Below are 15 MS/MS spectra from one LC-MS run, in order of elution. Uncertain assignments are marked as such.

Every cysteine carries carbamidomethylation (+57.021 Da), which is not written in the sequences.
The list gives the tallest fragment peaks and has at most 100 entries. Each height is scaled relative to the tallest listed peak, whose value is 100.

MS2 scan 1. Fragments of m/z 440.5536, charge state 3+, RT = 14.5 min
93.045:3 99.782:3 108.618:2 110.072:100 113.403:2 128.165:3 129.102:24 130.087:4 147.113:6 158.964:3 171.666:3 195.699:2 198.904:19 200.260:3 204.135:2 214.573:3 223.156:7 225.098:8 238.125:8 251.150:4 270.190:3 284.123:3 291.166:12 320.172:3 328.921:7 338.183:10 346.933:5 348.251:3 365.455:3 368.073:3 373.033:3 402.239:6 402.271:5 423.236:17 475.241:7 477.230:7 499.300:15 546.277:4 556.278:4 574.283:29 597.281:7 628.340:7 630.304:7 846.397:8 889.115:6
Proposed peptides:
1. HSSHKDEPINR - 0.90
Monoisotopic mass: 1318.6378 Da | Error: +0.9 ppm | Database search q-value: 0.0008
Ions assigned:
402.239	y3 +INR
499.300	y4 +P
628.340	y5 +E
225.098	b2 +HS
110.072	Imm-H

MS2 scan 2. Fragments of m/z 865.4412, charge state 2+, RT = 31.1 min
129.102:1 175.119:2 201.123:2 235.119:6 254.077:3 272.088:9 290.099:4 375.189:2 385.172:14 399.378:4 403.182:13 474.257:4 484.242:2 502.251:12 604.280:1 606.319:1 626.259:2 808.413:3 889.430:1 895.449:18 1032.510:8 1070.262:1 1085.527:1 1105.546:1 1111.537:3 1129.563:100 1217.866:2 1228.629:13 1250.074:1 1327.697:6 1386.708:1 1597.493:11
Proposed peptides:
1. DSSLVVPHSTTASTTAR - 0.99
Monoisotopic mass: 1728.8642 Da | Error: +2.1 ppm | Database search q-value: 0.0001
Ions assigned:
175.119	y1 +R
606.319	y6
808.413	y8 +TT
895.449	y9 +S
1032.510	y10 +H
1129.563	y11 +P
1228.629	y12 +V
1327.697	y13 +V
290.099	b3 +DSS
403.182	b4 +L
502.251	b5 +V
272.088	b3-H2O
385.172	b4-H2O
484.242	b5-H2O
375.189	a4
474.257	a5
201.123	int(SL)
235.119	int(PH)

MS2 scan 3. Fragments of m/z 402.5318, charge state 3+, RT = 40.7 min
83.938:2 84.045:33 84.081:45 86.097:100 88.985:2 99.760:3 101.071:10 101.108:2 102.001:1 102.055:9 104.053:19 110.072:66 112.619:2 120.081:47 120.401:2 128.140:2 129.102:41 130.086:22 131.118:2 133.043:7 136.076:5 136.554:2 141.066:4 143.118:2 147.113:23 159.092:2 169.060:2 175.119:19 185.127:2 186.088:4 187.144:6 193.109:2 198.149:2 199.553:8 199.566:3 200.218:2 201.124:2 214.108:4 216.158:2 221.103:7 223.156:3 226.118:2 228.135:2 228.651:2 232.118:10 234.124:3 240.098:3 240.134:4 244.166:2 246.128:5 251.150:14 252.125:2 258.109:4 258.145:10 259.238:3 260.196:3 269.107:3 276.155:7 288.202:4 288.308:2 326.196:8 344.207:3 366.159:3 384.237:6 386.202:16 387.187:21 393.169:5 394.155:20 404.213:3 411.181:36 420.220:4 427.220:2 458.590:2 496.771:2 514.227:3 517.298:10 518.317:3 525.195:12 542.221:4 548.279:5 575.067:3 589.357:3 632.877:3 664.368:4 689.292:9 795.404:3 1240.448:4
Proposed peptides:
1. CLHMFLQEK - 0.99
Monoisotopic mass: 1204.5733 Da | Error: +0.2 ppm | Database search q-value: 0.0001
Ions assigned:
147.113	y1 +K
276.155	y2 +E
404.213	y3 +Q
517.298	y4 +L
664.368	y5 +F
795.404	y6 +M
411.181	b3 +CLH
542.221	b4 +M
689.292	b5 +F
129.102	y1-H2O
130.086	y1-NH3
258.145	y2-H2O
386.202	y3-H2O
387.187	y3-NH3
393.169	b3-H2O
133.043	a1
246.128	a2
514.227	a4
223.156	int(LH-CO)
240.098	int(QE-H2O)
251.150	int(LH)
258.109	int(QE)
269.107	int(HM)
84.045	Imm-E-H2O
84.081	Imm-K-NH3
86.097	Imm-L/I
101.071	Imm-Q
101.108	Imm-K
102.055	Imm-E
104.053	Imm-M
110.072	Imm-H
120.081	Imm-F

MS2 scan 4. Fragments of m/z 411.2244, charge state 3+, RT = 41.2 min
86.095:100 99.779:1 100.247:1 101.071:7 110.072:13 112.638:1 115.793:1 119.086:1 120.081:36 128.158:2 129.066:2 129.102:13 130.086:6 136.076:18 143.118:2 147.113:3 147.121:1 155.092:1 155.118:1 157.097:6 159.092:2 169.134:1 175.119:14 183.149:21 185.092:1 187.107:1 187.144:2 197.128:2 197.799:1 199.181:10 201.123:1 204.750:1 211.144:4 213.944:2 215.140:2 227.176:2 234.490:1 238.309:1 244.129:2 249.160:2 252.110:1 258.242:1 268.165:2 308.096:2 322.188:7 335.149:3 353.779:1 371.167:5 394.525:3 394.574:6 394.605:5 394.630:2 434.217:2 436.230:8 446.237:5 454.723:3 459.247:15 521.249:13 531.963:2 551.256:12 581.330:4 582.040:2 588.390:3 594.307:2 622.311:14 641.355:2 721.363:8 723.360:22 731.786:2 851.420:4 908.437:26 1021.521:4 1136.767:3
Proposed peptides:
1. LPLGQTYHFR - 0.99
Monoisotopic mass: 1230.6509 Da | Error: +0.3 ppm | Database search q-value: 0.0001
Ions assigned:
175.119	y1 +R
322.188	y2 +F
459.247	y3 +H
622.311	y4 +Y
723.360	y5 +T
851.420	y6 +Q
908.437	y7 +G
454.723	y7++
1021.521	y8 +L
211.144	b2 +LP
183.149	a2
268.165	int(PLG)
86.095	Imm-L/I
101.071	Imm-Q
110.072	Imm-H
120.081	Imm-F
136.076	Imm-Y

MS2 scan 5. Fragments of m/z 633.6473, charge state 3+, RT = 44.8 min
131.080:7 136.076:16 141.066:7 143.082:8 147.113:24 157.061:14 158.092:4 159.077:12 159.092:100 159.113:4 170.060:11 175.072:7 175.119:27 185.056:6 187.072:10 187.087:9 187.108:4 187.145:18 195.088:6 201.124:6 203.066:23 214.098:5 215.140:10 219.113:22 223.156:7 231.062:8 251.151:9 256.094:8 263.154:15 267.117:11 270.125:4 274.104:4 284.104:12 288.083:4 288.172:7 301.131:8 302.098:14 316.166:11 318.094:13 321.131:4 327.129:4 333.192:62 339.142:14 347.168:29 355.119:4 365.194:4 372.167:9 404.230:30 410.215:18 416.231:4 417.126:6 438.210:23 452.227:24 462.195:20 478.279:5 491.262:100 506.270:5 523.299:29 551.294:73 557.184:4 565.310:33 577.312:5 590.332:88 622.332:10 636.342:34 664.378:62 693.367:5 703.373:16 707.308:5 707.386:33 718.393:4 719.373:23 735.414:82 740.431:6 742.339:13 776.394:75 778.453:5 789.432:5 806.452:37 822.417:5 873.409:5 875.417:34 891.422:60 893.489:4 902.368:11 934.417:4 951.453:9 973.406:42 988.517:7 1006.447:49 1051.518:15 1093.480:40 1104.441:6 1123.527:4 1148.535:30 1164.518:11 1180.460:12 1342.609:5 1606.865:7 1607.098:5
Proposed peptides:
1. VSNHLLAASDDGEVSAWK - 0.99
Monoisotopic mass: 1897.9170 Da | Error: +1.6 ppm | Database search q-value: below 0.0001
Ions assigned:
147.113	y1 +K
333.192	y2 +W
404.230	y3 +A
491.262	y4 +S
590.332	y5 +V
719.373	y6 +E
776.394	y7 +G
891.422	y8 +D
1006.447	y9 +D
1093.480	y10 +S
1164.518	y11 +A
187.108	b2 +VS
438.210	b4 +NH
551.294	b5 +L
664.378	b6 +L
735.414	b7 +A
806.452	b8 +A
893.489	b9 +S
316.166	y2-NH3
873.409	y8-H2O
718.393	b7-NH3
789.432	b8-NH3
159.113	a2
410.215	a4
523.299	a5
778.453	a8
131.080	int(AS-CO)
141.066	int(AS-H2O)
143.082	int(AA)
159.077	int(AS)
175.072	int(SD-CO)
185.056	int(SD-H2O)
187.072	int(GE)
203.066	int(SD)
223.156	int(HL-CO)
231.062	int(DD)
251.151	int(HL)
256.094	int(ASD-H2O)
274.104	int(ASD)
288.083	int(DDG)
302.098	int(DGE)
318.094	int(SDD)
321.131	int(SNH-H2O)
339.142	int(SNH)
365.194	int(NHL)
417.126	int(DDGE)
452.227	int(SNHL)
478.279	int(NHLL)
159.092	Imm-W
Likely interfering peptide: WNAWGHCIGDIKDGDR/3 at m/z 633.96, with y1 175.119, b2 301.131, y3 347.168, b3 372.167, y4 462.195, y6 703.373, y8 875.417, y10 1148.535

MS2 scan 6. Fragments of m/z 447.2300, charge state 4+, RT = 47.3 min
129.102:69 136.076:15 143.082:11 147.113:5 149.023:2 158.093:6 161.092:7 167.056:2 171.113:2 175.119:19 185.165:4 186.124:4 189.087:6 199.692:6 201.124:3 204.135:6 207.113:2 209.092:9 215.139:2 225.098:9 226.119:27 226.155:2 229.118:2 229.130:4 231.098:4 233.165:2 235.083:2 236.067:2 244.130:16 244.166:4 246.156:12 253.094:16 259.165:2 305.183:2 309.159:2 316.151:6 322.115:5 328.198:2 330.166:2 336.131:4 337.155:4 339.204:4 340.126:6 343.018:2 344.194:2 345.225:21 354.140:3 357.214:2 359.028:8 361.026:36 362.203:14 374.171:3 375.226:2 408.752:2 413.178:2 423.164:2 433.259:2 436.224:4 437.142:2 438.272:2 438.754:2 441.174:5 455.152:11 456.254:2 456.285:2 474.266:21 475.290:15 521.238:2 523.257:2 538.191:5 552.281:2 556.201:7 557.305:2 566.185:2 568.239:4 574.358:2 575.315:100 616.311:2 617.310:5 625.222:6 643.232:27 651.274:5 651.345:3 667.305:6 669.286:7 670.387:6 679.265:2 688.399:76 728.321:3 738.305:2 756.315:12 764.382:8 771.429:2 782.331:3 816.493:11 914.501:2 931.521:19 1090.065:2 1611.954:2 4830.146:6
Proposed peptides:
1. STDHSDLVDKLTEVAR - 0.98
Monoisotopic mass: 1784.8905 Da | Error: +0.2 ppm | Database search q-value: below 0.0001
Ions assigned:
175.119	y1 +R
246.156	y2 +A
345.225	y3 +V
474.266	y4 +E
575.315	y5 +T
688.399	y6 +L
816.493	y7 +K
408.752	y7++
931.521	y8 +D
189.087	b2 +ST
441.174	b4 +DH
643.232	b6 +SD
756.315	b7 +L
158.093	y1-NH3
229.130	y2-NH3
328.198	y3-NH3
456.254	y4-H2O
557.305	y5-H2O
670.387	y6-H2O
914.501	y8-NH3
423.164	b4-H2O
625.222	b6-H2O
738.305	b7-H2O
161.092	a2
413.178	a4
728.321	a7
171.113	int(VA)
201.124	int(DL-CO)
215.139	int(LT)
225.098	int(HS)
229.118	int(DL)
231.098	int(TE)
244.130	int(DK)
253.094	int(DH)
316.151	int(SDL)
322.115	int(DHS-H2O)
330.166	int(TEV)
336.131	int(TDH-H2O)
340.126	int(DHS)
354.140	int(TDH)
357.214	int(DKL)
455.152	int(DHSD)
456.285	int(LVDK)
Likely interfering peptide: NKPFEFVIGTGK/3 at m/z 446.25, with y1 147.113, y2 204.135, y3 305.183, y4 362.203, y5 475.290, y6 574.358, b5 616.311

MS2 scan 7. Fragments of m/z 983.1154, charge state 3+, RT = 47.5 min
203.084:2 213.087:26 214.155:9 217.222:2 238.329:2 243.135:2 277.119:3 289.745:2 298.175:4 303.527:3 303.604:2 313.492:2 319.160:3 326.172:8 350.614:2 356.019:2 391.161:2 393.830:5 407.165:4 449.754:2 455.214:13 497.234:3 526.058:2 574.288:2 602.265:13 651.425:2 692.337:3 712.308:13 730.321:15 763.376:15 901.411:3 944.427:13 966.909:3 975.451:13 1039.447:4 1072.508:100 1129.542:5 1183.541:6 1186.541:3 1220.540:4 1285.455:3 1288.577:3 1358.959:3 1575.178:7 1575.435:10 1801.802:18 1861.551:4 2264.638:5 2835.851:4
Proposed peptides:
1. MAPDIEFENVPSECKQPPDAGSCQIK - 0.60
2. something unlisted - 0.40
Ions assigned:
692.337	y6
763.376	y7 +A
975.451	y9 +PD
1072.508	y10 +P
1801.802	y16
901.411	y16++
203.084	b2 +MA
1183.541	y11-NH3
213.087	int(PD)
243.135	int(IE)
277.119	int(EF)
326.172	int(PDI)
391.161	int(FEN)
455.214	int(PDIE)
730.321	int(PSECKQ)

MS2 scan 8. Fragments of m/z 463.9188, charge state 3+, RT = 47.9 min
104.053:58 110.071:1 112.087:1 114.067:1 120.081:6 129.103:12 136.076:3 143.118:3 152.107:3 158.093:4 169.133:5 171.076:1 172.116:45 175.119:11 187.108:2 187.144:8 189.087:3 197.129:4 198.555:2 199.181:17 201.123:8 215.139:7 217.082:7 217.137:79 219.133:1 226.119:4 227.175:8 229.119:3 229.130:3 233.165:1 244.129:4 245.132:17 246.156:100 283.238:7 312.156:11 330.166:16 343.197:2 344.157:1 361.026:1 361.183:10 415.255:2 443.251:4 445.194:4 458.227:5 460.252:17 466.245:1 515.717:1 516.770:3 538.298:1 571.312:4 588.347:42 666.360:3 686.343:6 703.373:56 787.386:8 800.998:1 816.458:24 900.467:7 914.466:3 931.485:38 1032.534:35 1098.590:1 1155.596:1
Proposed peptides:
1. MLLTDIDKVDAR - 0.99
Monoisotopic mass: 1388.7334 Da | Error: +0.9 ppm | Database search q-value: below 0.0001
Ions assigned:
175.119	y1 +R
246.156	y2 +A
361.183	y3 +D
460.252	y4 +V
588.347	y5 +K
703.373	y6 +D
816.458	y7 +I
931.485	y8 +D
466.245	y8++
1032.534	y9 +T
516.770	y9++
245.132	b2 +ML
158.093	y1-NH3
229.130	y2-NH3
344.157	y3-NH3
686.343	y6-NH3
914.466	y8-NH3
217.137	a2
187.144	int(LT-CO)
189.087	int(TD-CO)
197.129	int(LT-H2O)
199.181	int(LL-CO)
201.123	int(DI-CO)
215.139	int(LT)
217.082	int(TD)
227.175	int(LL)
229.119	int(DI)
244.129	int(DK)
312.156	int(LTD-H2O)
330.166	int(LTD)
343.197	int(DKV)
443.251	int(LLTD)
445.194	int(TDID)
458.227	int(DKVD)
104.053	Imm-M
112.087	Imm-R-NH3

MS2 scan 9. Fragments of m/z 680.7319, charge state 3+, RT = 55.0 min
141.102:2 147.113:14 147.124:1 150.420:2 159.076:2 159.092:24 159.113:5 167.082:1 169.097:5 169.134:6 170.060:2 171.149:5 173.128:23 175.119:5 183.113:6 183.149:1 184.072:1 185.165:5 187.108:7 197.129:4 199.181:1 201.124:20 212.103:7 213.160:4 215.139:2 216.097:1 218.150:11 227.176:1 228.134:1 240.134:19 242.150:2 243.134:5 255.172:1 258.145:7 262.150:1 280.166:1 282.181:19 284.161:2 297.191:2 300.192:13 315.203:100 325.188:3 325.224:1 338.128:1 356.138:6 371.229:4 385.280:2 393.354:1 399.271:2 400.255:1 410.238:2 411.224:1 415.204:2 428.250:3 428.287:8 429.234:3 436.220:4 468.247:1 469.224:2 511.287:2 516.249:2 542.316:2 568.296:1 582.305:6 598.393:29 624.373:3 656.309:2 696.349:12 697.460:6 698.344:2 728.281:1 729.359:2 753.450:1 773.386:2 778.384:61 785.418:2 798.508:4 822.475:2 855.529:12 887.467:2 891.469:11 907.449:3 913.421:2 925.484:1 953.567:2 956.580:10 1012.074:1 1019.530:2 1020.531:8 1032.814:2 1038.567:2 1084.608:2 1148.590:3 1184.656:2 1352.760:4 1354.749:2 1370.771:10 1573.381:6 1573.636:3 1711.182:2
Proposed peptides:
1. ISVIEKPVSMTGTVGLIPAK - 0.98
Monoisotopic mass: 2039.1700 Da | Error: +1.9 ppm | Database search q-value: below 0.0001
Ions assigned:
147.113	y1 +K
218.150	y2 +A
315.203	y3 +P
428.287	y4 +I
598.393	y6 +GL
697.460	y7 +V
798.508	y8 +T
855.529	y9 +G
956.580	y10 +T
1370.771	y14
201.124	b2 +IS
300.192	b3 +V
542.316	b5 +IE
953.567	b9
1084.608	b10 +M
297.191	y3-H2O
1352.760	y14-H2O
183.113	b2-H2O
282.181	b3-H2O
173.128	a2
141.102	int(PA-CO)
159.076	int(TG)
159.113	int(SV-CO)
169.097	int(PA)
169.134	int(PV-CO)
185.165	int(VI-CO)
187.108	int(SV)
197.129	int(PV)
199.181	int(LI-CO)
213.160	int(VI)
215.139	int(IE-CO)
227.176	int(LI)
240.134	int(EK-H2O)
243.134	int(IE)
258.145	int(EK)
284.161	int(PVS)
325.224	int(KPV)
371.229	int(IEK)
415.204	int(PVSM)
429.234	int(SVIE)
516.249	int(PVSMT)
Likely interfering peptide: SMHLLNPNLQIPNGYATR/3 at m/z 680.36, with y1 175.119, b3 356.138, b4 469.224, b5 582.305, b6 696.349, y7 778.384, y8 891.469, b8 907.449, y9 1019.530, b9 1020.531, b10 1148.590

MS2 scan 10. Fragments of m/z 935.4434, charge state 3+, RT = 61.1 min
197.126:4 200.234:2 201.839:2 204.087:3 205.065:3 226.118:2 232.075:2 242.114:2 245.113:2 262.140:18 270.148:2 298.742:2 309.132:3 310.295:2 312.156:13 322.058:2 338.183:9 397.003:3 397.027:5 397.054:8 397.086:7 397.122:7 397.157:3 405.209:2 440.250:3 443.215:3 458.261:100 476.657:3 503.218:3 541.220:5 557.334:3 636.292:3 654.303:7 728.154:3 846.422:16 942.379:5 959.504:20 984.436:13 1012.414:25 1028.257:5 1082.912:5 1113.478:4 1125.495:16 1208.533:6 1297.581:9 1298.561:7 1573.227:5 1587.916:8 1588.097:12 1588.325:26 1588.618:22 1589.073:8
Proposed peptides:
1. NGHMTLGDDALTACTSSIISDSVPVDK - 0.90
Monoisotopic mass: 2803.3004 Da | Error: +2.8 ppm | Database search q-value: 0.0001
Ions assigned:
262.140	y2 +DK
458.261	y4 +PV
557.334	y5 +V
846.422	y8 +SDS
959.504	y9 +I
309.132	b3 +NGH
541.220	b5 +MT
654.303	b6 +L
1012.414	b10
1125.495	b11 +L
1297.581	b13 +TA
245.113	y2-NH3
440.250	y4-H2O
636.292	b6-H2O
1208.533	b12-H2O
232.075	int(AC)
312.156	int(PVD)

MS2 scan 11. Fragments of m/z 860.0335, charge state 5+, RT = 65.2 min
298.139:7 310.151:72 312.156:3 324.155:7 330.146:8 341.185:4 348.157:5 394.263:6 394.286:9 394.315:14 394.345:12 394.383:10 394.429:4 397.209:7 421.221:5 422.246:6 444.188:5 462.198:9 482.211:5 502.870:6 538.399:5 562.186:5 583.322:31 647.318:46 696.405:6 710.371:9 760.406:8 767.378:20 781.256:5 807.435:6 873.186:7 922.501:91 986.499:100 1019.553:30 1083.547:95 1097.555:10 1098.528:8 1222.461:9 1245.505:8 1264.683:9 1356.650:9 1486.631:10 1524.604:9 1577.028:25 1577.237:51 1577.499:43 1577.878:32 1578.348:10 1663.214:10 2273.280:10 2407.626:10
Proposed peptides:
1. AHTPATLGLCLRDPATEKFETLDITPYSNPPELPEVM(ox)R - 0.60
2. something unlisted - 0.40
Ions assigned:
421.221	y3 +VM(ox)R
647.318	y5 +PE
760.406	y6 +L
986.499	y8 +PE
1083.547	y9 +P
310.151	b3 +AHT
583.322	y5-CH4SO
696.405	y6-CH4SO
922.501	y8-CH4SO
1019.553	y9-CH4SO
324.155	int(PPE)
330.146	int(PYS-H2O)
348.157	int(PYS)
462.198	int(PYSN)

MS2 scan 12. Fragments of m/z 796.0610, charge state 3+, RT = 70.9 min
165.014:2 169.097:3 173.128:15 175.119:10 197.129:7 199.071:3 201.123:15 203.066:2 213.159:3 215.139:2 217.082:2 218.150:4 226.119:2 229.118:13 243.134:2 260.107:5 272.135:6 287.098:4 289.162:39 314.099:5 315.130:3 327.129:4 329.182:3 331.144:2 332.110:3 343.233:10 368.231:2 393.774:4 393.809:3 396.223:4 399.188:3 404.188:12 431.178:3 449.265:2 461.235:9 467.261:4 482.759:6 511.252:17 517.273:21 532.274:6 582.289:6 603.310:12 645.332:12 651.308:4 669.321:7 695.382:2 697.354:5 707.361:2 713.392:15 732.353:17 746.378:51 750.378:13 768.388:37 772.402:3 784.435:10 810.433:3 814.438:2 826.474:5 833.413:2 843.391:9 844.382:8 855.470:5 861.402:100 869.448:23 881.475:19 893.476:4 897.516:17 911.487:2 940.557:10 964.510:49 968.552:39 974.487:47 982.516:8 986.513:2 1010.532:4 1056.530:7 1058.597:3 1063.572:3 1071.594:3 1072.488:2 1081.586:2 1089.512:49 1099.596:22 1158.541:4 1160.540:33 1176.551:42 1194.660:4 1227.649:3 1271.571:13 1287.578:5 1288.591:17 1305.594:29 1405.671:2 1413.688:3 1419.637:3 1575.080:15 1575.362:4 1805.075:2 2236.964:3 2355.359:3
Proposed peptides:
1. APAGGIDSVLTVESDIDTQLDNR - 0.99
Monoisotopic mass: 2385.1660 Da | Error: -2.0 ppm | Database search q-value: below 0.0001
Ions assigned:
175.119	y1 +R
289.162	y2 +N
404.188	y3 +D
517.273	y4 +L
645.332	y5 +Q
746.378	y6 +T
861.402	y7 +D
974.487	y8 +I
1089.512	y9 +D
1176.551	y10 +S
1305.594	y11 +E
169.097	b2 +AP
467.261	b6
582.289	b7 +D
669.321	b8 +S
768.388	b9 +V
881.475	b10 +L
982.516	b11 +T
1081.586	b12 +V
272.135	y2-NH3
843.391	y7-H2O
844.382	y7-NH3
1072.488	y9-NH3
1158.541	y10-H2O
1287.578	y11-H2O
651.308	b8-H2O
750.378	b9-H2O
964.510	b11-H2O
1063.572	b12-H2O
173.128	int(TV-CO)
197.129	int(LT-H2O)
199.071	int(ES-H2O)
201.123	int(TV)
203.066	int(DS)
213.159	int(VL)
215.139	int(LT)
217.082	int(ES)
226.119	int(PAG)
229.118	int(ID)
314.099	int(ESD-H2O)
332.110	int(ESD)
396.223	int(PAGGI)
431.178	int(VESD)
511.252	int(PAGGID)
Likely interfering peptide: RKLEADLAAMQADLEEAANEAK/3 at m/z 796.40, with y2 218.150, y4 461.235, y5 532.274, y6 603.310, b6 713.392, y7 732.353, b7 826.474, b8 897.516, b9 968.552, b10 1099.596, y11 1160.540, b11 1227.649, y13 1419.637

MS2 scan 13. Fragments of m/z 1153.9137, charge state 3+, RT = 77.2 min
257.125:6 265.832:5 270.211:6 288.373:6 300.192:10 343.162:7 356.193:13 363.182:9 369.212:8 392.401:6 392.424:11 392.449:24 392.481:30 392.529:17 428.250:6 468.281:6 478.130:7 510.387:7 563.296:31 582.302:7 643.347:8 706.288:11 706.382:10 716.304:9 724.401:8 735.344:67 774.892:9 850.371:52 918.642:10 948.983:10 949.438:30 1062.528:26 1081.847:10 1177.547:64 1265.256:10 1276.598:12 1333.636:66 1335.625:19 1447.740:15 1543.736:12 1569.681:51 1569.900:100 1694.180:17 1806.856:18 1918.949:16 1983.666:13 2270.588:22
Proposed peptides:
1. SIVQQSVIPFSPNGSLSGTNIGVDIVDGDTVGMR - 0.90
Monoisotopic mass: 3458.7351 Da | Error: -4.6 ppm | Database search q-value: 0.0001
Ions assigned:
363.182	y3 +GMR
563.296	y5 +TV
735.344	y7 +GD
850.371	y8 +D
949.438	y9 +V
1062.528	y10 +I
1177.547	y11 +D
1333.636	y13 +GV
1918.949	y19
300.192	b3 +SIV
428.250	b4 +Q
643.347	b6 +QS
1543.736	y15-NH3
724.401	b7-H2O
257.125	int(QQ)
356.193	int(VQQ)

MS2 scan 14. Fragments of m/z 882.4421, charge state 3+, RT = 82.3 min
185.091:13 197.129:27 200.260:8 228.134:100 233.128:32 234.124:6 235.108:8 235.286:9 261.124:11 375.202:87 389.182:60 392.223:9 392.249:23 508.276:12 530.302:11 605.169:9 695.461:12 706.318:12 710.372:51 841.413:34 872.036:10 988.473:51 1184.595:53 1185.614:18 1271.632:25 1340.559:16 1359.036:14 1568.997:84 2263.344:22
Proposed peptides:
1. INFLPYQTAYYSPVFMTTDFVK - 0.90
Monoisotopic mass: 2644.2923 Da | Error: +4.6 ppm | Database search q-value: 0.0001
Ions assigned:
197.129	y3++ +FVK
508.276	y4 +D
710.372	y6 +TT
841.413	y7 +M
988.473	y8 +F
1184.595	y10 +PV
1271.632	y11 +S
228.134	b2 +IN
375.202	b3 +F
185.091	int(SP)
233.128	int(PY-CO)
235.108	int(AY)
261.124	int(PY)
389.182	int(PYQ)

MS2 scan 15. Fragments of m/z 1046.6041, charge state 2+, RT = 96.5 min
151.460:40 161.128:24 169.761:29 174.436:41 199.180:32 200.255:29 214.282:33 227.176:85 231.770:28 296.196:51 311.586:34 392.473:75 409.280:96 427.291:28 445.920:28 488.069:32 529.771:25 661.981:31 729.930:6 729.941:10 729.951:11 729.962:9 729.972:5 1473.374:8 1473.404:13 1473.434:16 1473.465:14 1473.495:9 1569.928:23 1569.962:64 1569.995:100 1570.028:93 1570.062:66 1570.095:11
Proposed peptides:
1. ILLSLPNLQQLDANLTGVGI - 0.60
2. something unlisted - 0.40
Ions assigned:
227.176	b2 +IL
427.291	b4 +LS
409.280	b4-H2O
199.180	a2

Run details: Species of origin: Schistosoma mansoni. Conditions of this sample: material: esophageal fragment; time: adult, 45 days after mouse infection. enzyme=trypsin.